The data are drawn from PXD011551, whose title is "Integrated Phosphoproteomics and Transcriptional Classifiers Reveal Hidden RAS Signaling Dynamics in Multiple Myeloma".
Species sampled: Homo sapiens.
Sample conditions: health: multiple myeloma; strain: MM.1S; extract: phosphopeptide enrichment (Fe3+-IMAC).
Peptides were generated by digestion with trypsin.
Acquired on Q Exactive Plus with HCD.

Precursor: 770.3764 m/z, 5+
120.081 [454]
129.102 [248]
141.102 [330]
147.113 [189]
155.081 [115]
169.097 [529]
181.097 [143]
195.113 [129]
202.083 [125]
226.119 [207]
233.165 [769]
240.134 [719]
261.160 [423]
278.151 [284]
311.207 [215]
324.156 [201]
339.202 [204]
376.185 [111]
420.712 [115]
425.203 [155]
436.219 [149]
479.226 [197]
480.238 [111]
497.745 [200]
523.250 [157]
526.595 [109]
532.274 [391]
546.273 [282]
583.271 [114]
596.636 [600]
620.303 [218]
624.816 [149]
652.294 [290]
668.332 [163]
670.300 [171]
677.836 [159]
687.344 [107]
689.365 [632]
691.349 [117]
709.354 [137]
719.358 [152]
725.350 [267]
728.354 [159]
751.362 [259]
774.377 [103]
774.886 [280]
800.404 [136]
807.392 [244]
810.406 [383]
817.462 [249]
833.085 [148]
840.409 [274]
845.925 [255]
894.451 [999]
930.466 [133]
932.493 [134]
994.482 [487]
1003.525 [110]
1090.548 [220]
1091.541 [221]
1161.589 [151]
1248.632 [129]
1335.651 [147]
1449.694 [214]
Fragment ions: 120.081 Imm-F, 129.102 y1-H2O, 141.102 internal AP-CO, 147.113 y1, 169.097 internal AP, 195.113 internal PP, 202.083 internal NS, 233.165 a2, 240.134 internal APA, 261.160 b2, 278.151 y2, 324.156 internal PPE, 339.202 internal PAAV, 425.203 internal PPET, 479.226 y4, 583.271 internal PPETSA, 596.636 y18+++, 624.816 y12++, 668.332 y13++, 689.365 y6, 725.350 y14++, 774.886 y15++, 800.404 y25+++, 810.406 y16++, 817.462 y7, 845.925 y17++, 894.451 y18++, 930.466 b9, 932.493 y8, 1003.525 y9, 1090.548 y10, 1161.589 y11, 1248.632 y12, 1335.651 y13
Best candidate: IFPPETSASVAAT[Phospho]PPPSTASAPAAVNSSASADKPLSNMK, 0.50 or IFPPETSAS[Phospho]VAATPPPSTASAPAAVNSSASADKPLSNMK, 0.15 or IFPPETS[Phospho]ASVAATPPPSTASAPAAVNSSASADKPLSNMK, 0.10 or IFPPETSASVAATPPPS[Phospho]TASAPAAVNSSASADKPLSNMK, 0.10
The site of the modification is ambiguous.
From protein: Poly [ADP-ribose] polymerase 1 (PARP1, P09874); Residues: 356-394; Taxon: Homo sapiens; Measured neutral mass: 3846.846 Da